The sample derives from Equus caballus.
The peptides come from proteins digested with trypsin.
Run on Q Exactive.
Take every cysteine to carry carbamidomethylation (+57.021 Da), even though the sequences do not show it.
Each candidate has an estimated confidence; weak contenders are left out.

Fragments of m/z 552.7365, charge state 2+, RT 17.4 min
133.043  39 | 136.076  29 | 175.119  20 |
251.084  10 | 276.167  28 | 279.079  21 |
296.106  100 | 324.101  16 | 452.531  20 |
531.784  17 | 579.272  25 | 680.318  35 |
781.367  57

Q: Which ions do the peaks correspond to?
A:
- 175.119: y1
- 276.167: y2
- 579.272: y5
- 680.318: y6
- 781.367: y7
- 324.101: b2
- 133.043: a1
- 296.106: a2
- 136.076: Y immonium

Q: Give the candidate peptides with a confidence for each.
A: CYTTSSETR
Estimated confidence: 99%
Alternative assignments: none found

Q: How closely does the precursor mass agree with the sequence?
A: Calc. m/z 552.7349, error +2.8 ppm.

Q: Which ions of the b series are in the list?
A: b2.

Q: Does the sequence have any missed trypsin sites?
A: None were missed.